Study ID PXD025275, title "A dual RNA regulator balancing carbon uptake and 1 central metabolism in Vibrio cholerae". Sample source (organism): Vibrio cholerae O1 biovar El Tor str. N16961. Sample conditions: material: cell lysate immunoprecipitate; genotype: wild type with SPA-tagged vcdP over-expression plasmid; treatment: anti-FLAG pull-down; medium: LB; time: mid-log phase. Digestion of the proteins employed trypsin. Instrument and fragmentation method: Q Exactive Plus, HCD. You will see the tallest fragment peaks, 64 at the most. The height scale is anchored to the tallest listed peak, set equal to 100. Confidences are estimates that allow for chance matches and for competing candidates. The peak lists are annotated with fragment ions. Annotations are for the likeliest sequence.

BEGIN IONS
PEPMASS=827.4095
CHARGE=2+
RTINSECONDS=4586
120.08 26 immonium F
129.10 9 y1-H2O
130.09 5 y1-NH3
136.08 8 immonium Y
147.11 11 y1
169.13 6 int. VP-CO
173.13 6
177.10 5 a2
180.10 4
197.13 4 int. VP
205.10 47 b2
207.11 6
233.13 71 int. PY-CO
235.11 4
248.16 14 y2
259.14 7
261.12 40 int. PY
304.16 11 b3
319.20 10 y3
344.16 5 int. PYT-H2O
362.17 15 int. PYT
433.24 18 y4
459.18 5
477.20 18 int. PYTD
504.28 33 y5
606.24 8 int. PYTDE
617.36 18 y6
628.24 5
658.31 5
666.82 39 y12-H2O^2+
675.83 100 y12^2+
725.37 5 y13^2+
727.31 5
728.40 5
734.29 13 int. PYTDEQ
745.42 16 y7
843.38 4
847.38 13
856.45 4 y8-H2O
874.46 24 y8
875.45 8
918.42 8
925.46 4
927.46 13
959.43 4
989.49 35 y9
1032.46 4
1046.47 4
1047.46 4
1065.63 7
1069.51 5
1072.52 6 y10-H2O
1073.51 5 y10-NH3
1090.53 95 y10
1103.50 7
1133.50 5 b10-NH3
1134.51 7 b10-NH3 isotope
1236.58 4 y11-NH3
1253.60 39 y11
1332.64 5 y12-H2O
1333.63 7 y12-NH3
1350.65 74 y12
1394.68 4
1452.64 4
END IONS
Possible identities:
1. FGVPYTDEQIANATK [0.99]
Modified residues: none
Theoretical neutral mass: 1652.8046 Da
Mass error: -0.1 ppm
Backbone bonds with an ion: 13 of 14
From protein: Cytochrome c oxidase, subunit CcoO (VC_1441, Q9KS20)